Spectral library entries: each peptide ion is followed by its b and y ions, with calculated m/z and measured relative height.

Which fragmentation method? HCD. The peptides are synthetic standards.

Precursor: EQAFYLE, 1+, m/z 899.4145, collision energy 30
148.060 = 10 <y1>
258.108 = 40 <b2>
261.145 = 28 <y2>
329.146 = 100 <b3>
476.214 = 24 <b4>
639.277 = 10 <b5>

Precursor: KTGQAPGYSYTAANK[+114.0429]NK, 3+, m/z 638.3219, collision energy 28
147.113 = 8 <y1>
261.156 = 12 <y2>
344.690 = 5 <y5²⁺>
380.209 = 14 <y6²⁺>
402.206 = 4 <b8²⁺>
415.230 = 7 <b4>
430.733 = 23 <y7²⁺>
445.722 = 14 <b9²⁺>
486.267 = 34 <b5>
503.294 = 13 <y3>
512.265 = 13 <y8²⁺>
527.254 = 3 <b10²⁺>
577.777 = 21 <b11²⁺>
613.296 = 17 <b12²⁺>
617.337 = 54 <y4>
640.341 = 26 <b7>
648.815 = 5 <b13²⁺>
688.374 = 92 <y5>
714.349 = 18 <y12²⁺>
759.411 = 100 <y6>
803.405 = 36 <b8>
813.897 = 16 <y14²⁺>
860.458 = 91 <y7>
883.926 = 5 <b16²⁺>
890.437 = 62 <b9>
1023.522 = 19 <y8>
1053.500 = 34 <b10>
1110.554 = 14 <y9>
1154.548 = 9 <b11>
1225.585 = 5 <b12>
1427.691 = 4 <y12>

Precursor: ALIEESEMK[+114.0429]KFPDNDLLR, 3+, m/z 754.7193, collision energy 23
175.119 = 7 <y1>
185.128 = 35 <b2>
298.213 = 15 <b3>
421.722 = 6 <y7²⁺>
427.255 = 9 <b4>
495.256 = 9 <y8²⁺>
556.298 = 4 <b5>
559.304 = 13 <y9²⁺>
630.357 = 7 <y5>
680.373 = 8 <y10²⁺>
710.861 = 25 <b11²⁺>
745.384 = 19 <y6>
745.893 = 39 <y11²⁺>
810.414 = 13 <y12²⁺>
842.437 = 54 <y7>
853.930 = 38 <y13²⁺>
918.451 = 47 <y14²⁺>
982.973 = 100 <y15²⁺>
989.505 = 9 <y8>
1039.515 = 72 <y16²⁺>
1145.551 = 6 <b9>

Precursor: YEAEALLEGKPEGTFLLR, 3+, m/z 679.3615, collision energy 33
175.119 = 7 <y1>
288.203 = 2 <y2>
293.113 = 46 <b2>
364.150 = 11 <b3>
401.287 = 2 <y3>
466.764 = 9 <y8²⁺>
493.193 = 3 <b4>
530.811 = 3 <y9²⁺>
548.355 = 2 <y4>
559.322 = 5 <y10²⁺>
564.230 = 2 <b5>
623.843 = 6 <y11²⁺>
677.314 = 1 <b6>
680.385 = 13 <y12²⁺>
706.425 = 13 <y6>
736.927 = 11 <y13²⁺>
772.446 = 14 <y14²⁺>
835.467 = 6 <y7>
836.967 = 8 <y15²⁺>
872.486 = 28 <y16²⁺>
932.520 = 100 <y8>
937.007 = 5 <y17²⁺>
1060.615 = 5 <y9>
1117.636 = 24 <y10>
1246.679 = 17 <y11>
1359.763 = 10 <y12>
1472.847 = 1 <y13>

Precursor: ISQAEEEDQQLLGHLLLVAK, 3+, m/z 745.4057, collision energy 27
147.113 = 6 <y1>
201.123 = 19 <b2>
218.150 = 17 <y2>
317.218 = 8 <y3>
329.182 = 10 <b3>
397.268 = 3 <y7²⁺>
400.219 = 12 <b4>
425.779 = 6 <y8²⁺>
430.302 = 7 <y4>
482.321 = 4 <y9²⁺>
529.262 = 6 <b5>
538.863 = 3 <y10²⁺>
543.386 = 4 <y5>
602.892 = 3 <y11²⁺>
656.471 = 4 <y6>
658.304 = 2 <b6>
666.922 = 6 <y12²⁺>
724.435 = 19 <y13²⁺>
788.956 = 28 <y14²⁺>
793.529 = 5 <y7>
850.551 = 20 <y8>
853.478 = 46 <y15²⁺>
902.374 = 1 <b8>
902.957 = 2 <b16²⁺>
917.999 = 58 <y16²⁺>
953.518 = 100 <y17²⁺>
963.635 = 13 <y9>
1009.034 = 21 <b18²⁺>
1017.547 = 21 <y18²⁺>
1044.552 = 2 <b19²⁺>
1061.063 = 41 <y19²⁺>
1076.719 = 6 <y10>
1158.491 = 2 <b10>
1204.778 = 4 <y11>
1271.575 = 2 <b11>
1332.836 = 2 <y12>
1447.863 = 1 <y13>